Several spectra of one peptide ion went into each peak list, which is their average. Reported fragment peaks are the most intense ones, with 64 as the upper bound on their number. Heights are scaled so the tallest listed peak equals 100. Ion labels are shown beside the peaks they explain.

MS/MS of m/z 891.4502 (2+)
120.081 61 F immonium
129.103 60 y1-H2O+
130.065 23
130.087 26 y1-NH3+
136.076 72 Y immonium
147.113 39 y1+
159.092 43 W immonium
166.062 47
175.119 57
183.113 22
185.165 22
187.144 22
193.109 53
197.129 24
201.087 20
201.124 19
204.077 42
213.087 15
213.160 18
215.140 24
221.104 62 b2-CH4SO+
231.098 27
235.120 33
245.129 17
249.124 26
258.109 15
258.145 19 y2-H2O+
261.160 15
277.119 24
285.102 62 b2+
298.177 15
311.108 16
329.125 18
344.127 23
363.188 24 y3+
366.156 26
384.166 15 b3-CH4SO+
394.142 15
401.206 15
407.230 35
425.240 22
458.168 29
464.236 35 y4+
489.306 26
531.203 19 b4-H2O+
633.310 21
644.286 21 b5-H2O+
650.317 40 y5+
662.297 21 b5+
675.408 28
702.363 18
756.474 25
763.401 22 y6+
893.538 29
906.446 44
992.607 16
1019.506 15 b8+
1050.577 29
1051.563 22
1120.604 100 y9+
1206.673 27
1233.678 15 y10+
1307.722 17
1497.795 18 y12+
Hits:
#1 HM[Oxidation]YTIPFLLWTSEK 99%
Mods: oxidation on M2
Molecular formula: C85H124N18O22S
Calculated monoisotopic mass: 1780.8858 Da
Explained intensity: 42%
Bonds covered: 8 of 13
From protein: Phosphoethanolamine transferase EptC (eptC, P0CB39)
Organism: Escherichia coli
Stretches of unproven order: H1-M2, Y3-T4, P6-L8, S12-E13

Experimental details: Taxonomy: Escherichia coli. Fragmentation was carried out by HCD.